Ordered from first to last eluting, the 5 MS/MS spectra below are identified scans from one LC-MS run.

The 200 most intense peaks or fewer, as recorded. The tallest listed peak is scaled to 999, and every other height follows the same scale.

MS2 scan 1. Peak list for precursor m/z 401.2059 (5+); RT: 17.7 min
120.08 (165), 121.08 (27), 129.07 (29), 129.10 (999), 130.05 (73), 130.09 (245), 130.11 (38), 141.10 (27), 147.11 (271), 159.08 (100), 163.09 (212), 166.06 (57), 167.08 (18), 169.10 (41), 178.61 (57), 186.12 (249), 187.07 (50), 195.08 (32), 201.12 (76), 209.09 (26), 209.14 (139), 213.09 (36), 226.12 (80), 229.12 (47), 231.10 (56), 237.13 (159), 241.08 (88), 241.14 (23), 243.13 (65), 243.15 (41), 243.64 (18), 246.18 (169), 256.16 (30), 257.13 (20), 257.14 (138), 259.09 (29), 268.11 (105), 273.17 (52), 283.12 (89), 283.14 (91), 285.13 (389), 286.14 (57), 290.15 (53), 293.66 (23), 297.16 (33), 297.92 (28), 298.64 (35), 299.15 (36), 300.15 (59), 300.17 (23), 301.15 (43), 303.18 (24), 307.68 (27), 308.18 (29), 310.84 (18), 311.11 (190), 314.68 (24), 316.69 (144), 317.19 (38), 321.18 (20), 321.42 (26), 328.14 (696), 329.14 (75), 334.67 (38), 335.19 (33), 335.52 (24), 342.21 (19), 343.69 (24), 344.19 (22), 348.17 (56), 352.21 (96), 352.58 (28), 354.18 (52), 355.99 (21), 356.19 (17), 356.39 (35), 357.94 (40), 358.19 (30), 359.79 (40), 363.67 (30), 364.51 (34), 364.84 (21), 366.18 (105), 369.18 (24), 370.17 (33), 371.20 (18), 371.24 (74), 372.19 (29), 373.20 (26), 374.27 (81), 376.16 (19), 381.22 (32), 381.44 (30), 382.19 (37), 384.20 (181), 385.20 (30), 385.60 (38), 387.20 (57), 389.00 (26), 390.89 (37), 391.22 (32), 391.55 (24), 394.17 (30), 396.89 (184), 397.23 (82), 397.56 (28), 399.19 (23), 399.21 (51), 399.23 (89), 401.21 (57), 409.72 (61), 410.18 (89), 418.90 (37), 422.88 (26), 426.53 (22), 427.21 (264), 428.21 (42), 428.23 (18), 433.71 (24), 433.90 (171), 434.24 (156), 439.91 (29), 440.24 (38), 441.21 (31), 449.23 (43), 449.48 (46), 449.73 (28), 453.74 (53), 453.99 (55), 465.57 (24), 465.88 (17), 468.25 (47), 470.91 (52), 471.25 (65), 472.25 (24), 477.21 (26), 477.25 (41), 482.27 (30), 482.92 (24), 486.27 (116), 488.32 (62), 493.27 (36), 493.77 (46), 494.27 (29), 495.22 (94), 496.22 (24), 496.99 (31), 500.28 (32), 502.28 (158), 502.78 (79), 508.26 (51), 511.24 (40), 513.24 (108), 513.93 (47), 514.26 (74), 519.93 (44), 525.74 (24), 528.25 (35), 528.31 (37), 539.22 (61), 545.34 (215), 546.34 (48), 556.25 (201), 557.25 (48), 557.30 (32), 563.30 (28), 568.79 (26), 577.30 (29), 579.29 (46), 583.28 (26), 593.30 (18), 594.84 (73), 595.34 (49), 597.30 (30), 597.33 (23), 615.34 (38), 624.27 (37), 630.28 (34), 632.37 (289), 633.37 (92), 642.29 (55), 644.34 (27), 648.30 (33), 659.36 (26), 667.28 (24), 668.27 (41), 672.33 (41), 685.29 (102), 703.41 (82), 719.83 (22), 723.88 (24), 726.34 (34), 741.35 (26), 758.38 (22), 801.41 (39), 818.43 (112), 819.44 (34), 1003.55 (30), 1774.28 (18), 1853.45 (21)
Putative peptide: (carb)-FHVEEEGKGKDASGNKVK
Probability correct: 99%
Assigned peaks: y1 +K (147.11), y2 +V (246.18), y3 +K (374.27), y4 +N (488.32), y5 +G (545.34), y5(2+) (273.17), y6 +S (632.37), y6(2+) (316.69), y7 +A (703.41), y7(2+) (352.21), y8 +D (818.43), y8(2+) (409.72), y10 +GK (1003.55), y10(2+) (502.28), y10(3+) (335.19), y12(2+) +GK (594.84), y12(3+) (396.89), y13(2+) +E (659.36), y13(3+) (439.91), y14(2+) +E (723.88), y14(3+) (482.92), b2 +(carb)-FH (328.14), b3 +V (427.21), b4 +E (556.25), b5 +E (685.29), y1-H2O (129.10), y1-NH3 (130.09), y5-NH3 (528.31), y6-NH3 (615.34), y6-H2O(2+) (307.68), y6-NH3(2+) (308.18), y7-NH3(2+) (343.69), y8-NH3 (801.41), y10-H2O(2+) (493.27), y10-NH3(2+) (493.77), b5-H2O (667.28), a1 (163.09), a2 (300.15), a3 (399.21), a4 (528.25), int. AS (159.08), int. GK (186.12), int. EG (187.07), int. VE-CO (201.12), int. HV-CO (209.14), int. VE (229.12), int. EE-CO (231.10), int. HV (237.13), int. EE-H2O (241.08), int. NK (243.15), int. EE (259.09), int. GNK (300.17), int. GKD (301.15), int. NKV (342.21), int. HVE-H2O (348.17), int. HVE (366.18), int. GKGK (371.24), int. EGKG (372.19), int. SGNK (387.20), int. GNKV (399.23), int. HVEE (495.22), immonium F (120.08), immonium F M+1 (121.08), y1-H2O M+1 (130.11), y6(2+) M+1 (317.19), b2 M+1 (329.14), y10(3+) M+1 (335.52), y12(3+) M+1 (397.23), y12(3+) M+2 (397.56), b3 M+1 (428.21), y13(3+) M+1 (440.24), y10-NH3(2+) M+1 (494.27), y10(2+) M+1 (502.78), y5 M+1 (546.34), b4 M+1 (557.25), y12(2+) M+1 (595.34), y6 M+1 (633.37), y8 M+1 (819.44)

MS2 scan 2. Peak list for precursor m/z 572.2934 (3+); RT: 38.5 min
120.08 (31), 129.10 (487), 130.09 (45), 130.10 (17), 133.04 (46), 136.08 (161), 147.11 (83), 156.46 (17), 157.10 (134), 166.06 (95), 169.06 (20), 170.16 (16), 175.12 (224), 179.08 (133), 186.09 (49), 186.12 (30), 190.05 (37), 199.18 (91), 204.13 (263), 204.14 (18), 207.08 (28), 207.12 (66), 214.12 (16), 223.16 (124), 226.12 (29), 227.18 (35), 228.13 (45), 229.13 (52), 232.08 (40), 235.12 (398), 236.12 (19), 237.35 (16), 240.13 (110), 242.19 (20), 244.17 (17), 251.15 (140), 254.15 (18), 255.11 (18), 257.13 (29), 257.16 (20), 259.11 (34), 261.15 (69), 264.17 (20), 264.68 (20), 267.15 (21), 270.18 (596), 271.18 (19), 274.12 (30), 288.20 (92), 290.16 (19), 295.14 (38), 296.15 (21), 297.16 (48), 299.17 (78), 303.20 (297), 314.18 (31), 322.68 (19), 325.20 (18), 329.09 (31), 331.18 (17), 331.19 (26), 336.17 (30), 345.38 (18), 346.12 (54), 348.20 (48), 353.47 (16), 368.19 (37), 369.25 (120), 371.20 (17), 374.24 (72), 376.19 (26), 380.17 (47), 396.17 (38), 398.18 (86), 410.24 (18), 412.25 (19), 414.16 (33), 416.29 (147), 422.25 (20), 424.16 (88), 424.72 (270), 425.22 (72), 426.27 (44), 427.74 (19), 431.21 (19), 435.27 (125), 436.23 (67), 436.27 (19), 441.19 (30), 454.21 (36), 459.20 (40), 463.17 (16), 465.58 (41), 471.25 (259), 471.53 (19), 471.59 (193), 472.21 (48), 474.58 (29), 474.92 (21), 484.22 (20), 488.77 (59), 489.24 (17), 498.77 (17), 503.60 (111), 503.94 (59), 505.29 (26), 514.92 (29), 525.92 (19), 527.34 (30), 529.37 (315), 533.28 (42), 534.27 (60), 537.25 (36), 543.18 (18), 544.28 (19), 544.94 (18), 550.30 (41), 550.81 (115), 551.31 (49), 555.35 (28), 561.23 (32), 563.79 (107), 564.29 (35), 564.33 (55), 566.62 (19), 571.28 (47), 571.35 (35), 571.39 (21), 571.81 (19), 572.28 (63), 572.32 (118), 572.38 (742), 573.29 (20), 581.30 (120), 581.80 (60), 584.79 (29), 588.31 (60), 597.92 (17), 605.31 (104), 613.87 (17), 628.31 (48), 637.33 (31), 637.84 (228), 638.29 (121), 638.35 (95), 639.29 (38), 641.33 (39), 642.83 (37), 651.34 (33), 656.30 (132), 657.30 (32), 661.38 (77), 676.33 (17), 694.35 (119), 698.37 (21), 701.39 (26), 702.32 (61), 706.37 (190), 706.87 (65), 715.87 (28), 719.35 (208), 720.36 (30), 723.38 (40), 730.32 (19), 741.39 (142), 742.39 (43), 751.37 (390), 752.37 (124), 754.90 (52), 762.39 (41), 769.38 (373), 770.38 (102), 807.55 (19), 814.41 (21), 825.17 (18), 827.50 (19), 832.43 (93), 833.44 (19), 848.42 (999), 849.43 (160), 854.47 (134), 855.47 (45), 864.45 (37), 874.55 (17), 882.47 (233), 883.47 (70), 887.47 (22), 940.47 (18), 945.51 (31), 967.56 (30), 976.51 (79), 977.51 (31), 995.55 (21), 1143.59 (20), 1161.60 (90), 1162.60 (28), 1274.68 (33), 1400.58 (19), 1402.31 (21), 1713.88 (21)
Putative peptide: (carb)-YPHLGQKPGGSDFLR
Probability correct: 99%
Assigned peaks: y1 +R (175.12), y2 +L (288.20), y3 +F (435.27), y4 +D (550.30), y5 +S (637.33), y6 +G (694.35), y7 +G (751.37), y7(2+) (376.19), y8 +P (848.42), y8(2+) (424.72), y9 +K (976.51), y9(2+) (488.77), y11 +GQ (1161.60), y11(2+) (581.30), y12 +L (1274.68), y12(2+) (637.84), y13(2+) +H (706.37), y13(3+) (471.25), y14(2+) +P (754.90), y14(3+) (503.60), b1 +(carb)-Y (207.08), b3 +PH (441.19), y2-NH3 (271.18), y6-H2O (676.33), y10-NH3(2+) (544.28), y11-H2O (1143.59), a1 (179.08), p-NH3(3+) (566.62), int. LGQ (299.17), int. GQK (314.18), int. PHL (348.20), int. PGGSD (414.16), int. HLGQ (436.23), int. PHLGQ (533.28), int. PGGSDF (561.23), int. PHLGQK (661.38), immonium F (120.08), immonium Y (136.08), y8(2+) M+1 (425.22), y3 M+1 (436.27), y13(3+) M+1 (471.59), y14(3+) M+1 (503.94), y11(2+) M+1 (581.80), y12(2+) M+1 (638.35), y13(2+) M+1 (706.87), y7 M+1 (752.37), y8 M+1 (849.43), y9 M+1 (977.51), y11 M+1 (1162.60)

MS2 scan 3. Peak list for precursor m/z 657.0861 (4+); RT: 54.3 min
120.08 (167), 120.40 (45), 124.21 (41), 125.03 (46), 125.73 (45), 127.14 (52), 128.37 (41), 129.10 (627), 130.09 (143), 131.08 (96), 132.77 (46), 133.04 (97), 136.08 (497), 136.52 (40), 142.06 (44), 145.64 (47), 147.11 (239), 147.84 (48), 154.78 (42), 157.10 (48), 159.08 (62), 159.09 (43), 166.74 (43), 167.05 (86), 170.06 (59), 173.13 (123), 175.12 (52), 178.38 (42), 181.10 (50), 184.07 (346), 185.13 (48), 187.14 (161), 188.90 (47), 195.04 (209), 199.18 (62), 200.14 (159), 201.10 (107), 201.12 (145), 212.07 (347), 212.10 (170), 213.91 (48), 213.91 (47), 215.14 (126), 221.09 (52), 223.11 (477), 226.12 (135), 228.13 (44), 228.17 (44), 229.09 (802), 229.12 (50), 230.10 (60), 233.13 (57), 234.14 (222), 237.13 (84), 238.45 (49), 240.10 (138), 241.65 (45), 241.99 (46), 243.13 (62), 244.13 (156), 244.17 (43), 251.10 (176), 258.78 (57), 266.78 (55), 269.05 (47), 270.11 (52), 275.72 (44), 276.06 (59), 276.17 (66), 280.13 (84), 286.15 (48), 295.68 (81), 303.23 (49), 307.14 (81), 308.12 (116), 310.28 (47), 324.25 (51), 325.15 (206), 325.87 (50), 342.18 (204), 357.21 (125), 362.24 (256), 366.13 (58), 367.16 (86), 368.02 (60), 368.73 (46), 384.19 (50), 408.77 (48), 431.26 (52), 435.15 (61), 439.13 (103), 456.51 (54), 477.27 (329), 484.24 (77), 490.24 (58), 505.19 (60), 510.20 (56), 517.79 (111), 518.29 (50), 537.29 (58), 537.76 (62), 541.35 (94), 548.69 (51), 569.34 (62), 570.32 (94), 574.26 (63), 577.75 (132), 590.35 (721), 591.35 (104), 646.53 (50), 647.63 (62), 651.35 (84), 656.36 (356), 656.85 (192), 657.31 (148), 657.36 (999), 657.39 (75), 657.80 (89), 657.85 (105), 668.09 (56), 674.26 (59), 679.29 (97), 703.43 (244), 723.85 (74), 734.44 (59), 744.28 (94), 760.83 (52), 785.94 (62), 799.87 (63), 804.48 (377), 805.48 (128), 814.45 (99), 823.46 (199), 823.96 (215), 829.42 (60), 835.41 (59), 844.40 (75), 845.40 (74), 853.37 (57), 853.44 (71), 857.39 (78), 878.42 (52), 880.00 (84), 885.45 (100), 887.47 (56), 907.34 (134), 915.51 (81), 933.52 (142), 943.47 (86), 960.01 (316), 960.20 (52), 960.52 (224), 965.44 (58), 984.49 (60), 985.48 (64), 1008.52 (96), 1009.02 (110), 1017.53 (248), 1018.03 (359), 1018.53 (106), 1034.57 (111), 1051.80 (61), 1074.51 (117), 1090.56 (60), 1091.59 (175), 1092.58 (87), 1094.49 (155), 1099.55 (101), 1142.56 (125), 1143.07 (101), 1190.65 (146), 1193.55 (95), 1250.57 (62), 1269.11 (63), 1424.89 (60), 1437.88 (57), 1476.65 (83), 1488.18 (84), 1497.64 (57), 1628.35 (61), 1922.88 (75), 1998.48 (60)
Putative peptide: NNLSYDC(cam)IGRLEVGTETIIDKSK
Probability correct: 99%
Assigned peaks: y1 +K (147.11), y2 +S (234.14), y3 +K (362.24), y4 +D (477.27), y5 +I (590.35), y5(2+) (295.68), y6 +I (703.43), y7 +T (804.48), y8 +E (933.52), y9 +T (1034.57), y9(2+) (517.79), y10 +G (1091.59), y11 +V (1190.65), y15(2+) (823.46), y16(2+) +I (880.00), y17(2+) +C(cam) (960.01), y18(2+) +D (1017.53), y20(2+) +SY (1142.56), b2 +NN (229.09), b3 +L (342.18), b10 (1193.55), b17 (1922.88), y1-H2O (129.10), y1-NH3 (130.09), y8-H2O (915.51), y10-H2O(2+) (537.29), y12-H2O(2+) (651.35), y14-H2O(2+) (785.94), y15-H2O(2+) (814.45), y18-H2O(2+) (1008.52), y19-NH3(2+) (1090.56), b2-NH3 (212.07), b3-NH3 (325.15), b5-H2O (574.26), a2 (201.10), int. GT-CO (131.08), int. VG (157.10), int. GT (159.08), int. LS-CO (173.13), int. TI-CO (187.14), int. NL-CO (200.14), int. LS (201.12), int. TI (215.14), int. SY-CO (223.11), int. NL (228.13), int. EV (229.12), int. LE (243.13), int. DK (244.13), int. SY (251.10), int. DC(cam) (276.06), int. IDK (357.21), int. SYD (366.13), int. YDC(cam) (439.13), immonium C(cam) (133.04), immonium Y (136.08), b2 M+1 (230.10), y9(2+) M+1 (518.29), y5 M+1 (591.35), y15(2+) M+1 (823.96), y17(2+) M+1 (960.52), y18-H2O(2+) M+1 (1009.02), y18(2+) M+1 (1018.03), y18(2+) M+2 (1018.53), y10 M+1 (1092.58), y20(2+) M+1 (1143.07)

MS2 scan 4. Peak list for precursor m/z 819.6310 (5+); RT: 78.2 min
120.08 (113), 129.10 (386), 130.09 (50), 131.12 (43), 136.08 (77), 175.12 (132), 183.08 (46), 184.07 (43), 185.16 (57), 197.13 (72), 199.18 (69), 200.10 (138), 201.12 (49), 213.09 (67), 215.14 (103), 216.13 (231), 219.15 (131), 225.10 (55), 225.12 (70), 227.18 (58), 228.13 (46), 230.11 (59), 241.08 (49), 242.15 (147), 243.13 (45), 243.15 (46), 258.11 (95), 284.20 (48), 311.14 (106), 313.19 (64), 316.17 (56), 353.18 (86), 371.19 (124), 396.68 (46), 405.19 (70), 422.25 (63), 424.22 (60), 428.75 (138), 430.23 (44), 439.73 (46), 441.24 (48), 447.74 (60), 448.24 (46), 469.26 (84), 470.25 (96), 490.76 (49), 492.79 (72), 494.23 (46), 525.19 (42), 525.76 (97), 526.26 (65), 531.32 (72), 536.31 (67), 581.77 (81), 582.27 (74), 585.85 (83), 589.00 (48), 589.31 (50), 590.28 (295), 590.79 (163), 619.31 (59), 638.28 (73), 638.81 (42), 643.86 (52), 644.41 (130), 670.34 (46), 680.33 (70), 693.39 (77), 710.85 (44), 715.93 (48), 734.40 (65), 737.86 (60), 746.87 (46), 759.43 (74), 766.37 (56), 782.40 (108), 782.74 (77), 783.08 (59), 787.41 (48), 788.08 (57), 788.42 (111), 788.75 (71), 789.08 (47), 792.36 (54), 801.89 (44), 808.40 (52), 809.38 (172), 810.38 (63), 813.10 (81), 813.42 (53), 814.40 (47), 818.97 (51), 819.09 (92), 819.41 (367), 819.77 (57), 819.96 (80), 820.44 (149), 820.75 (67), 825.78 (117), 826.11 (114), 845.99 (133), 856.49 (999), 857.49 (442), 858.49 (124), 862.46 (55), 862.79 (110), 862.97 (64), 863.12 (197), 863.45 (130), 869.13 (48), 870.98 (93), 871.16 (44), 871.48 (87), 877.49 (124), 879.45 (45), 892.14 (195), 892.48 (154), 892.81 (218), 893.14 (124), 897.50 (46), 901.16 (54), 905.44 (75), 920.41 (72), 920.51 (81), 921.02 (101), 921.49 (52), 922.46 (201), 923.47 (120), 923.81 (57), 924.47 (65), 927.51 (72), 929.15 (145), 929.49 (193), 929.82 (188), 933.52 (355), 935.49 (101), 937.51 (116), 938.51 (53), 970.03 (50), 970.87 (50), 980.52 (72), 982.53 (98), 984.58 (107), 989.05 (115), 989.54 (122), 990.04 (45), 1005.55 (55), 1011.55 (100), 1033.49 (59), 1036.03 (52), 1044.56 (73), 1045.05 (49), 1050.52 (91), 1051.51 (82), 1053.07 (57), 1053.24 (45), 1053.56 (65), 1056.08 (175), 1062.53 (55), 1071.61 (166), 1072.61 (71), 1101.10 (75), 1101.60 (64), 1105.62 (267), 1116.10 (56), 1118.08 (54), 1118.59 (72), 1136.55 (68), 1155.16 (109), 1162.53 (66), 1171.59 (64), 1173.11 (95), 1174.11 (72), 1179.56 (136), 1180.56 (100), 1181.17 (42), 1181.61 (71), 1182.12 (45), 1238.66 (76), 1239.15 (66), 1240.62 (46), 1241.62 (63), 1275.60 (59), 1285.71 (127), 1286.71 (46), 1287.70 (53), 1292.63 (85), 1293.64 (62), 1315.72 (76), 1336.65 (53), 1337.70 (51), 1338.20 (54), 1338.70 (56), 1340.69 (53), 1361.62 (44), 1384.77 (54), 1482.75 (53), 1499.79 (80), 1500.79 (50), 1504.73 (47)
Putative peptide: (carb)-KLHEEEIQELQAQIQEQHVQIDVDVSKPDLTAALR
Probability correct: 99%
Assigned peaks: y1 +R (175.12), y5 (531.32), y6 +L (644.41), y7 +D (759.43), y8 +P (856.49), y8(2+) (428.75), y9 +K (984.58), y9(2+) (492.79), y10 +S (1071.61), y10(2+) (536.31), y11(2+) +V (585.85), y12 +D (1285.71), y13 +V (1384.77), y14 +D (1499.79), y16(2+) +QI (870.98), y17(2+) +V (920.51), y18(2+) +H (989.05), y19(2+) +Q (1053.07), y21(2+) +QE (1181.61), y21(3+) (788.08), y22(3+) +I (825.78), y24(3+) +AQ (892.14), b3 +(carb)-KLH (422.25), b5 +EE (680.33), b6 +E (809.38), b6(2+) (405.19), b7 +I (922.46), b8 +Q (1050.52), b8(2+) (525.76), b9 +E (1179.56), b9(2+) (590.28), b10 +L (1292.63), b11(2+) +Q (710.85), b20(2+) (1241.62), y16-NH3(2+) (862.46), y18-NH3(2+) (980.52), y19-NH3(2+) (1044.56), y21-NH3(2+) (1173.11), b6-NH3(2+) (396.68), b7-NH3 (905.44), b8-NH3 (1033.49), b9-NH3 (1162.53), b9-NH3(2+) (581.77), b12-NH3(2+) (737.86), b13-NH3(2+) (801.89), int. LT-H2O (197.13), int. QA (200.10), int. PD (213.09), int. LT (215.14), int. SK (216.13), int. EI-H2O (225.12), int. VQ (228.13), int. QE-CO (230.11), int. IQ (242.15), int. EI (243.13), int. QE (258.11), int. LQA (313.19), int. EIQ-H2O (353.18), int. EIQ (371.19), int. DVSK (430.23), int. LQAQ (441.24), int. EQHV (494.23), int. HEEE (525.19), int. IQ M+1 (243.15), b8(2+) M+1 (526.26), b9-NH3(2+) M+1 (582.27), b9(2+) M+1 (590.79), y21(3+) M+1 (788.42), y21(3+) M+2 (788.75), y21(3+) M+3 (789.08), b6 M+1 (810.38), y22(3+) M+1 (826.11), y8 M+1 (857.49), y8 M+2 (858.49), y16(2+) M+1 (871.48), y24(3+) M+1 (892.48), y24(3+) M+2 (892.81), y24(3+) M+3 (893.14), y17(2+) M+1 (921.02), b7 M+1 (923.47), b7 M+2 (924.47), y18(2+) M+1 (989.54), y18(2+) M+2 (990.04), y19-NH3(2+) M+1 (1045.05), b8 M+1 (1051.51), y19(2+) M+1 (1053.56), y10 M+1 (1072.61), b9 M+1 (1180.56), y21(2+) M+1 (1182.12), y12 M+1 (1286.71), y12 M+2 (1287.70), b10 M+1 (1293.64), y14 M+1 (1500.79)

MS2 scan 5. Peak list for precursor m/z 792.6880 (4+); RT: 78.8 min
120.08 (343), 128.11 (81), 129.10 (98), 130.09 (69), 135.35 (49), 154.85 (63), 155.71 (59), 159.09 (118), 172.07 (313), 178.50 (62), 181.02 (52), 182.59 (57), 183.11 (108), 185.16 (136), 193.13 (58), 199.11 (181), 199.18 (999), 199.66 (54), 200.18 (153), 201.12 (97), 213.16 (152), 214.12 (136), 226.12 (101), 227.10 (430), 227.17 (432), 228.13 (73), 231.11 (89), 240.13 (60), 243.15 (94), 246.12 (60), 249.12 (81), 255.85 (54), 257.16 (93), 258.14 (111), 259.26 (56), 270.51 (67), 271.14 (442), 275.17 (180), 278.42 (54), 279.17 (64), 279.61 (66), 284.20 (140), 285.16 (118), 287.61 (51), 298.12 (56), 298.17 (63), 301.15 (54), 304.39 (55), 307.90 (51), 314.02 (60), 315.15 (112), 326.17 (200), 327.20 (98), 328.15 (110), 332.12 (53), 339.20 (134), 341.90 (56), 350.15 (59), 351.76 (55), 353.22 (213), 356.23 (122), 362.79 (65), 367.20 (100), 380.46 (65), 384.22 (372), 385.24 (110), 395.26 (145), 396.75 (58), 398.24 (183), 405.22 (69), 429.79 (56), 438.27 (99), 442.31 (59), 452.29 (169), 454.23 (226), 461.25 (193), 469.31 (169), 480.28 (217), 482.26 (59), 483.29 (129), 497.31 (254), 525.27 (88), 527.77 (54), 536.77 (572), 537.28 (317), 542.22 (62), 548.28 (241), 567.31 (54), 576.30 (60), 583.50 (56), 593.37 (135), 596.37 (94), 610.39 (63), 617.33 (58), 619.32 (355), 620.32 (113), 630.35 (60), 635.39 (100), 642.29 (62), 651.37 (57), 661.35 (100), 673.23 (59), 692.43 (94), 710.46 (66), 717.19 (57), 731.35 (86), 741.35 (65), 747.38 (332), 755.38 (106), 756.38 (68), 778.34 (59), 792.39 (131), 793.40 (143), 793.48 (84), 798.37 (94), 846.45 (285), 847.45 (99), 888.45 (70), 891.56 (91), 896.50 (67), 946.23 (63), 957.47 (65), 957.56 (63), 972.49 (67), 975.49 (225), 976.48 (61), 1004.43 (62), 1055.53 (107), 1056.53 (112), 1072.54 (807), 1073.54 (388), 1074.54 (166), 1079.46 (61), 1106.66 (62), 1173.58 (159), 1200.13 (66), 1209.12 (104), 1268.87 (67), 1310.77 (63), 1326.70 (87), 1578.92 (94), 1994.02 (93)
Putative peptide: LLGNVLVTVLAIHFGK(carb)EFTPEVQASWQK
Probability correct: 99%
Assigned peaks: y2 +QK (275.17), y3 +W (461.25), y4 +S (548.28), y5 +A (619.32), y6 +Q (747.38), y7 +V (846.45), y8 +E (975.49), y9 +P (1072.54), y9(2+) (536.77), y10 +T (1173.58), b2 +LL (227.17), b3 +G (284.20), b4 +N (398.24), b5 +V (497.31), b6 +L (610.39), y1-H2O (129.10), y1-NH3 (130.09), y2-H2O (257.16), y2-NH3 (258.14), y9-H2O(2+) (527.77), b5-NH3 (480.28), b6-NH3 (593.37), b7-NH3 (692.43), b9-H2O (891.56), a2 (199.18), a5 (469.31), int. GN (172.07), int. VT-H2O (183.11), int. VL-CO (185.16), int. TP (199.11), int. VT (201.12), int. VL (213.16), int. NV (214.12), int. PE (227.10), int. VQ (228.13), int. FT-H2O (231.11), int. FT (249.12), int. GNV (271.14), int. LGN (285.16), int. K(carb)E (301.15), int. WQ (315.15), int. PEV (326.17), int. NVL (327.20), int. TPE (328.15), int. LGNV (384.22), int. TVLA (385.24), int. PEVQ (454.23), int. PEVQA (525.27), immonium F (120.08), immonium W (159.09), a2 M+1 (200.18), y9(2+) M+1 (537.28), y5 M+1 (620.32), y7 M+1 (847.45), y9 M+1 (1073.54), y9 M+2 (1074.54)

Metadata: Organism: Homo sapiens. Digestion was done with trypsin. The fragments were produced by HCD.